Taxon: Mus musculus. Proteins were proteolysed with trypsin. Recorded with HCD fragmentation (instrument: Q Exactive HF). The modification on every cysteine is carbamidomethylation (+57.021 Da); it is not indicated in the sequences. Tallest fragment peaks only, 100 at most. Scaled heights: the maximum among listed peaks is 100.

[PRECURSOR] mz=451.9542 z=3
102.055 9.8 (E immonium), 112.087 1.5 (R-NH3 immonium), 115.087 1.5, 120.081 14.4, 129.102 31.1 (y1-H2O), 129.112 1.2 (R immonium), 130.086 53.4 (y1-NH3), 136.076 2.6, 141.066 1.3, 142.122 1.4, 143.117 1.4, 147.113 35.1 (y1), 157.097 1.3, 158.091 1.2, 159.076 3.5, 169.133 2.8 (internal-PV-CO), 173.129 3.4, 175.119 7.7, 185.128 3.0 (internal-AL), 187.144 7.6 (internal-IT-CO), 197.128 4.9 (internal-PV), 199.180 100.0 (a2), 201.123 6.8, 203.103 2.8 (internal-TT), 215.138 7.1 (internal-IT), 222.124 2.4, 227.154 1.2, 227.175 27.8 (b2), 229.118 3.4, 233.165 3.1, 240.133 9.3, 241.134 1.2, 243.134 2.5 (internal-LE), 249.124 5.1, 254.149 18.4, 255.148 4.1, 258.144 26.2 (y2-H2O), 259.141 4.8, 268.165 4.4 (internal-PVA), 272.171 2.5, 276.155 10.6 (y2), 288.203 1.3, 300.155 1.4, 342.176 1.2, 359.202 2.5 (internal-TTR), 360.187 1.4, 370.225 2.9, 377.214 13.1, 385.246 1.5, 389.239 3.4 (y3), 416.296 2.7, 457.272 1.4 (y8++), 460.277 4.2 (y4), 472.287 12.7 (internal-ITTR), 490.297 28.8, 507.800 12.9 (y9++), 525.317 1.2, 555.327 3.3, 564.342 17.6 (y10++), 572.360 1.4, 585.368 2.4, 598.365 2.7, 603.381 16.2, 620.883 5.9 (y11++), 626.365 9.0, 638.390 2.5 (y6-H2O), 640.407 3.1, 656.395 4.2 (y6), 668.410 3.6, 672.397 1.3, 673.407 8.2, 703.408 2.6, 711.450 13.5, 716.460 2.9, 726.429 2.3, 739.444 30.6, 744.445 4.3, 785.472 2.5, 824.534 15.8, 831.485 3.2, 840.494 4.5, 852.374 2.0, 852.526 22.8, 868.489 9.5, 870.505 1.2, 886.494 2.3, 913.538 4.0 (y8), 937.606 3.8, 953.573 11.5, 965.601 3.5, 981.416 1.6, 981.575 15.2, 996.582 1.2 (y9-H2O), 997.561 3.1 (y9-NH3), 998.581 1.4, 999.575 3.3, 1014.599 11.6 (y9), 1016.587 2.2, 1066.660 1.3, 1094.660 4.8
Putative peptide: LLITTRPVALEK - 0.99
Modifications: none; Backbone bonds with an ion: 9 of 11; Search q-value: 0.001; Protein match: NACHT, LRR and PYD domains-containing protein 3 (Nlrp3, Q8R4B8); Residues: 342-353; Stretches of unproven order: T5-R6, P7-V8